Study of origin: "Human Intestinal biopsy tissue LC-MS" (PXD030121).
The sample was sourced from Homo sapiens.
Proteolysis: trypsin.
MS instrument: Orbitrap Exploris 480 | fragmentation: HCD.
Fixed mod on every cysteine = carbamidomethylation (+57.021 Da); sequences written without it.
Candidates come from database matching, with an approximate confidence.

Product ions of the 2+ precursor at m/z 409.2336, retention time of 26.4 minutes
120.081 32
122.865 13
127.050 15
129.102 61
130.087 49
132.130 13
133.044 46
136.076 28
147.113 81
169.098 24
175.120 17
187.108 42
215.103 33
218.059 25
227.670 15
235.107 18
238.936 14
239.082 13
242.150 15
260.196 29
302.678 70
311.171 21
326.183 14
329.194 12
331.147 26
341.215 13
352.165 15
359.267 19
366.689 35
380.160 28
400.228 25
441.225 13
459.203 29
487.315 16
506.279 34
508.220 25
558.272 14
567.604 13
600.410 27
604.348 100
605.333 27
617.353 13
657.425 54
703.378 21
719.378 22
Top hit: CGLQVLK, secure, 99%
Calculated mass: 816.4528 Da; Precursor mass error: -0.1 ppm; Share of listed intensity explained: 38%; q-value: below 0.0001; Source protein: Protein mono-ADP-ribosyltransferase PARP9 (PARP9, Q8IXQ6); Residues: 664-670; Species: Homo sapiens; Measured neutral mass: 816.453 Da; Order taken from the database: none
Peak labels:
129.102  y1-H2O
130.087  y1-NH3
133.044  a1
147.113  y1
218.059  b2
260.196  y2
331.147  b3
359.267  y3
400.228  p-H2O^2+
459.203  b4
558.272  b5
600.410  y5
657.425  y6